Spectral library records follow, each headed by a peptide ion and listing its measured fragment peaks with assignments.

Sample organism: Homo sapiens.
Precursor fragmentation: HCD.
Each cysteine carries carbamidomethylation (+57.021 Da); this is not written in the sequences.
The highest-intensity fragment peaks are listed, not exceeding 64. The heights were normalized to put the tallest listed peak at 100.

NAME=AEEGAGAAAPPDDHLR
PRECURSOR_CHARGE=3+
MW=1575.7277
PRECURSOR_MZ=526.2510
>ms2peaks
129.0662 -- 4 <int. GA>
141.1028 -- 3 <int. AP-CO>
143.0820 -- 3 <int. AA>
155.0818 -- 14
169.0975 -- 4 <int. AP>
173.0926 -- 41 <a_2>
175.1193 -- 5 <y_1>
186.0877 -- 3 <int. GAG>
187.0719 -- 3 <int. EG>
200.1034 -- 14 <int. AGA>
201.0875 -- 36 <b_2>
212.1034 -- 4
226.1189 -- 5
229.1310 -- 3
240.0987 -- 3 <int. EGA-H2O>
241.0813 -- 3 <int. EE-H2O>
243.1453 -- 4
257.1249 -- 5 <int. GAGA>
258.1080 -- 3 <int. EGA>
259.0922 -- 3 <int. EE>
269.1247 -- 2
271.1406 -- 6 <int. AGAA>
283.1411 -- 5
297.1198 -- 9
297.1562 -- 4
298.0998 -- 3
300.1674 -- 4
328.1620 -- 8 <y_5++>
330.1292 -- 4 <b_3>
340.1620 -- 3
341.1448 -- 4
354.1770 -- 3
368.1567 -- 15
369.1389 -- 3 <b_4-H2O>
371.2039 -- 4
376.6884 -- 16 <y_6++>
381.1874 -- 3
386.1673 -- 3
399.2002 -- 4
412.1849 -- 3
416.2111 -- 2 <y_7-H2O++>
425.1714 -- 4
425.2146 -- 98 <y_7++>
425.2639 -- 15 <y_3>
426.1635 -- 3
439.1940 -- 11
457.2050 -- 4
460.7338 -- 5 <y_8++>
497.1967 -- 4 <b_6-H2O>
510.2316 -- 5
528.2404 -- 3
540.2910 -- 13 <y_4>
568.2337 -- 3 <b_7-H2O>
586.2479 -- 5 <b_7>
639.2753 -- 4 <b_8-H2O>
655.3179 -- 6 <y_5>
657.2814 -- 5 <b_8>
675.3112 -- 3 <int. PPDDHL>
710.3098 -- 2 <b_9-H2O>
752.3701 -- 46 <y_6>
831.4138 -- 4 <y_7-H2O>
849.4230 -- 100 <y_7>
920.4597 -- 18 <y_8>
991.4964 -- 11 <y_9>
Est. probability: 0.99

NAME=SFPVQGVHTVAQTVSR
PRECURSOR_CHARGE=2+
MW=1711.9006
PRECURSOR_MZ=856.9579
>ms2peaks
120.0803 -- 7 <imm. F>
136.0753 -- 8
169.1330 -- 14 <int. PV-CO>
175.1186 -- 13 <y_1>
197.1280 -- 10 <int. PV>
207.1126 -- 16 <a_2>
226.1178 -- 11
235.1065 -- 8 <b_2>
239.1133 -- 10 <int. HT>
263.1381 -- 8
274.1181 -- 6
288.2016 -- 18
299.1361 -- 10
325.1859 -- 26 <int. PVQ>
327.1332 -- 9
332.1587 -- 11 <b_3>
382.2083 -- 9 <int. PVQG>
481.2704 -- 6
537.2915 -- 8
557.3035 -- 14
618.3265 -- 7
632.8369 -- 9 <y_12-H2O++>
633.3321 -- 20 <y_12-NH3++>
641.8439 -- 8 <y_12++>
642.3467 -- 9 <y_12++ 13C>
661.3604 -- 19 <y_6>
691.3730 -- 6 <y_13++>
713.3386 -- 7
721.8532 -- 32
729.3857 -- 15
730.8963 -- 10 <y_14-H2O++>
731.3987 -- 16 <y_14-NH3++>
739.9042 -- 99 <y_14++>
760.4230 -- 9 <y_7>
765.3884 -- 7
802.3754 -- 12
842.4560 -- 6
847.9421 -- 8 <precursor-H2O++>
848.9424 -- 14
858.9366 -- 7
859.5061 -- 22
859.9418 -- 100
861.4774 -- 26 <y_8>
877.4685 -- 10
878.4843 -- 8
979.5207 -- 8
980.5120 -- 7 <y_9-H2O>
998.5351 -- 44 <y_9>
1000.5211 -- 6
1016.5310 -- 7
1131.5511 -- 6
1154.6246 -- 39 <y_11>
1156.6055 -- 7
1168.6212 -- 22
1217.5978 -- 14
1218.6815 -- 36
1230.6157 -- 7
1282.6847 -- 14 <y_12>
1356.7118 -- 6
1381.7279 -- 7
1382.7329 -- 7
1442.7114 -- 16
1476.7565 -- 7
1478.7915 -- 9 <y_14>
Est. probability: 0.99

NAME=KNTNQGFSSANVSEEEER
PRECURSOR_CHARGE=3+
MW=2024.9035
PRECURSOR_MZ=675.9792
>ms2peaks
120.0813 -- 15 <imm. F>
129.1029 -- 9
175.1194 -- 8 <y_1>
186.0878 -- 3 <int. QG>
186.1238 -- 4 <int. NV-CO>
198.0896 -- 2 <int. NT-H2O>
213.9935 -- 2
214.1186 -- 2 <int. NV>
216.0984 -- 3 <int. NT>
221.1286 -- 2
260.1981 -- 2
284.0098 -- 4
293.6505 -- 2 <b_5++>
304.1633 -- 11 <y_2>
313.0256 -- 3
315.0396 -- 11
322.1633 -- 2 <b_6++>
381.6996 -- 4
423.1957 -- 2
430.2053 -- 2 <b_8-H2O++>
433.2052 -- 8 <y_3>
439.2057 -- 2 <b_8++>
441.2138 -- 2 <b_4-NH3>
454.9724 -- 2
464.7193 -- 2
471.9897 -- 6
474.2235 -- 2 <b_9-NH3++>
478.7752 -- 2
482.7252 -- 2 <b_9++>
496.9931 -- 8
500.7294 -- 2
507.2259 -- 2
509.2430 -- 3 <b_10-H2O++>
509.9864 -- 2
536.2883 -- 2
539.0049 -- 3
562.2523 -- 12 <y_4>
567.2617 -- 2
575.2729 -- 2 <b_11++>
616.2911 -- 2 <b_12-NH3++>
624.8020 -- 12 <b_12++>
626.2960 -- 3 <b_6-NH3>
643.3204 -- 13 <b_6>
670.9659 -- 2
673.2748 -- 3 <y_5-H2O>
677.9434 -- 2
687.9420 -- 2
691.2885 -- 19 <y_5>
761.3022 -- 2 <y_6-NH3>
778.3226 -- 100 <y_6>
790.3802 -- 12 <b_7>
859.4006 -- 3 <b_8-H2O>
860.3908 -- 3 <b_8-NH3>
877.3978 -- 22 <y_7>
947.4341 -- 6 <b_9-NH3>
964.4529 -- 3 <b_9>
974.4067 -- 6 <y_8-NH3>
991.4332 -- 19 <y_8>
1035.4896 -- 9 <b_10>
1062.4797 -- 3 <y_9>
1149.5282 -- 17 <b_11>
1236.5294 -- 3 <y_11>
1428.0857 -- 2
1576.2028 -- 2
Est. probability: 0.99

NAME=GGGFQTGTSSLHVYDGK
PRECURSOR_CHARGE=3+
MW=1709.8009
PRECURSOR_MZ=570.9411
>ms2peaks
110.0721 -- 12 <imm. H>
115.0507 -- 3 <b_2>
120.0811 -- 100 <imm. F>
120.0894 -- 3
127.0505 -- 4
129.1026 -- 17 <y_1-H2O>
130.0866 -- 4 <y_1-NH3>
131.0815 -- 3 <int. TG-CO>
147.1129 -- 9 <y_1>
159.0765 -- 4 <int. TG>
165.1021 -- 3
172.0718 -- 10 <b_3>
177.1021 -- 29 <int. GF-CO>
185.0926 -- 4
186.1234 -- 3 <y_2-H2O>
204.1344 -- 60 <y_2>
205.0976 -- 4 <int. GF>
212.1034 -- 3 <int. QT-H2O>
213.0865 -- 3
230.1136 -- 4 <int. QT>
234.1255 -- 3
272.1713 -- 4
274.1179 -- 3
283.1043 -- 3
291.1449 -- 42 <a_4>
319.1353 -- 5 <b_4>
319.1656 -- 9 <y_3>
336.1665 -- 4
384.1560 -- 3
447.2020 -- 3 <b_5>
459.2292 -- 3
464.2094 -- 3 <y_4-H2O>
482.2243 -- 26 <y_4>
486.2089 -- 3
503.2543 -- 12 <y_9++>
508.2499 -- 3
515.2254 -- 4 <int. HVYD>
553.7792 -- 9 <y_10++>
565.2755 -- 4
573.2838 -- 7 <y_11-H2O++>
581.2933 -- 23 <y_5>
582.2934 -- 25 <y_11++>
582.7867 -- 19
614.8019 -- 4
623.7996 -- 14 <y_12-H2O++>
632.8130 -- 39 <y_12++>
678.8334 -- 4
679.3260 -- 15
682.3537 -- 4
687.8397 -- 17 <y_13-H2O++>
688.3333 -- 42 <y_13-NH3++>
718.3503 -- 26 <y_6>
795.3724 -- 4
831.4349 -- 7 <y_7>
894.4385 -- 3
918.4668 -- 8 <y_8>
960.4443 -- 8
1005.5119 -- 13 <y_9>
1006.4931 -- 14
1061.4929 -- 10
1106.5405 -- 8 <y_10>
1163.5728 -- 10 <y_11>
1172.5267 -- 5
1264.6254 -- 3 <y_12>
Est. probability: 0.99